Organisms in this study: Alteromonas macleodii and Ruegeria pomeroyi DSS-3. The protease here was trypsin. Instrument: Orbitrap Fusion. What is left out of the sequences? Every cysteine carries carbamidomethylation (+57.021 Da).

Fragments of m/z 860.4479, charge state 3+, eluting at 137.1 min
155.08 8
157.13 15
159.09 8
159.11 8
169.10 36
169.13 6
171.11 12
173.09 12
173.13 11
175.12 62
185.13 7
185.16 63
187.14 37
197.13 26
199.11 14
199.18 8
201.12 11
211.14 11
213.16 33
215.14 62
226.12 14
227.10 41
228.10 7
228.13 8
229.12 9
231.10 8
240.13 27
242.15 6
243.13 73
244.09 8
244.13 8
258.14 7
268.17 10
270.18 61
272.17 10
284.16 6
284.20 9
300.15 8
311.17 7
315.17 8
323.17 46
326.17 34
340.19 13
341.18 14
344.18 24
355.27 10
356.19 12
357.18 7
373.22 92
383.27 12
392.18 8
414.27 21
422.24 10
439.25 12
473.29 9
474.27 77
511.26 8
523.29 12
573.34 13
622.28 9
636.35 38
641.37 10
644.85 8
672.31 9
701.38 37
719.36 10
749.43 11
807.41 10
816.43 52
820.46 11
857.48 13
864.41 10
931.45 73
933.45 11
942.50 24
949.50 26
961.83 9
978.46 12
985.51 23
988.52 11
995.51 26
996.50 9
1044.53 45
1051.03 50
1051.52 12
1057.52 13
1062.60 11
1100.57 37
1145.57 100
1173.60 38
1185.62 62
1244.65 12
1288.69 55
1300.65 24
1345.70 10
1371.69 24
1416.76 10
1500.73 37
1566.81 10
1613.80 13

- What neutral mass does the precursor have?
  The calculation (m/z − 1.00728) × 3 returns 2578.322 Da.

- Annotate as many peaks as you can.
  175.12 [y1] | 215.14 [a2] | 240.13 [PAA internal] | 243.13 [b2] | 300.15 [TPT internal] | 326.17 [b3-18] | 341.18 [PAAT internal] | 344.18 [b3] | 356.19 [y3-17] | 373.22 [y3] | 392.18 [DYL internal] | 439.25 [b4-18] | 474.27 [y4] | 573.34 [y5] | 701.38 [y6] | 719.36 [b6] | 816.43 [y7] | 864.41 [b7-18] | 931.45 [y8] | 988.52 [y18^2+] | 995.51 [b8] | 1044.53 [y9] | 1145.57 [y10] | 1244.65 [y11] | 1345.70 [y12] | 1416.76 [b13-18] | 1566.81 [y15-18]

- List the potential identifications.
  LETLFDYLPAATVTLDDQVTPTR
Confidence in the match: 99%

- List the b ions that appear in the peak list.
  b2, b3, b6 and b8.